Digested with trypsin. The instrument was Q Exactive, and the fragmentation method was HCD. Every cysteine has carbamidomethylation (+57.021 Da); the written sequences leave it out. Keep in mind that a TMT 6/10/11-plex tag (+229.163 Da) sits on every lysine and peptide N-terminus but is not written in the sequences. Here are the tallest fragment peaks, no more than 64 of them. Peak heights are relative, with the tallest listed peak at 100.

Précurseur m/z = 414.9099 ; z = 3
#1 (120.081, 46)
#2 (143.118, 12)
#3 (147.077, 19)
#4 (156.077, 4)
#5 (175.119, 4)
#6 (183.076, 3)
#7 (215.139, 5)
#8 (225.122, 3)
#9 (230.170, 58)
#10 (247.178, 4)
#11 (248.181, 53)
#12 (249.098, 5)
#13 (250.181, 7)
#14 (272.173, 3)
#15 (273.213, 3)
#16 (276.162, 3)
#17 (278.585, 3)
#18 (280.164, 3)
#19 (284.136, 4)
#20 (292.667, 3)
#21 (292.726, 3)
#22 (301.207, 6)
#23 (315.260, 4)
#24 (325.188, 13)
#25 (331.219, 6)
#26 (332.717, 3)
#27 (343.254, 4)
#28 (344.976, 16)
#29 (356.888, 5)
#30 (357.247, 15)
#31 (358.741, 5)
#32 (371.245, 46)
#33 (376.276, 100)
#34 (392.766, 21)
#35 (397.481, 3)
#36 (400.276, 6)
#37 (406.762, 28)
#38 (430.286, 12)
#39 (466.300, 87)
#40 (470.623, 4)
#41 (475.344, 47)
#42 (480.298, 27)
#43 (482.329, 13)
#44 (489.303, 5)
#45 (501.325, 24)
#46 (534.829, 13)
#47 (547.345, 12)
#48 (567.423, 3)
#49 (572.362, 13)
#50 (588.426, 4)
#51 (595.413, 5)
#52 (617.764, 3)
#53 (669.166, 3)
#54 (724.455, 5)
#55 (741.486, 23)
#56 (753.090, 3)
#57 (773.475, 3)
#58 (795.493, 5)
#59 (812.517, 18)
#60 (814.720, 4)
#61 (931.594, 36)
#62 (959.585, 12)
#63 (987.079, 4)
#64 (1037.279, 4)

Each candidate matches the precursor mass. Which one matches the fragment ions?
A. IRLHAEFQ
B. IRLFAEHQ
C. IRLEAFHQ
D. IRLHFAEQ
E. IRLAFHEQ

Choice C, IRLEAFHQ.

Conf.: 98%
Fragment ions:
  120.081 imm(F)
  147.077 y1
  230.170 cleaved tag
  250.181 b2++
  284.136 y2
  315.260 a1
  343.254 b1
  371.245 b4++
  406.762 b5++
  480.298 b6++
  482.329 b2-NH3
  595.413 b3-NH3
  724.455 b4-NH3
  741.486 b4
  795.493 b5-NH3
  812.517 b5
  931.594 a6
  959.585 b6